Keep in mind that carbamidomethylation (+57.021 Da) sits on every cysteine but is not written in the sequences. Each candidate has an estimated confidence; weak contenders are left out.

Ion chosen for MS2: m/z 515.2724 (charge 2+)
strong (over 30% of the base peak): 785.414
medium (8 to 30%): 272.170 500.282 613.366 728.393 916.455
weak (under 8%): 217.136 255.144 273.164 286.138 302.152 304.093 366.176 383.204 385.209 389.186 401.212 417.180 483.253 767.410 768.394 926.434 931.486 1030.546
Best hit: LMGDLVEPR, almost certain
Matched intensity: 96% | Protein match: DNA gyrase subunit B (gyrB, B8GXQ0) | Residues: 782-790 | Protein's organism: Caulobacter vibrioides | Precursor neutral mass: 1028.530 Da
Assigned peaks: 785.414 is y7; 613.366 is y5; 916.455 is y8; 500.282 is y4; 272.170 is y2; 728.393 is y6; 401.212 is y3; 304.093 is int. MGD; 217.136 is a2; 417.180 is b4; 255.144 is y2-NH3; 389.186 is a4; 383.204 is y3-H2O; 286.138 is int. GDL; 385.209 is int. GDLV; 768.394 is y7-NH3; 767.410 is y7-H2O; 483.253 is y4-NH3; 302.152 is b3

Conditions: Material from Caulobacter vibrioides NA1000 was analysed. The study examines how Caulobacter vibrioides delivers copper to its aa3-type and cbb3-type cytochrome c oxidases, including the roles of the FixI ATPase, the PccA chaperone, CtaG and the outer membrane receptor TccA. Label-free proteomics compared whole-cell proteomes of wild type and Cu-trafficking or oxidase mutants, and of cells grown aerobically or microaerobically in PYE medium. Sample details: strain: NA1000; material: whole cells. Cleavage enzyme: trypsin. Which instrument? timsTOF Pro.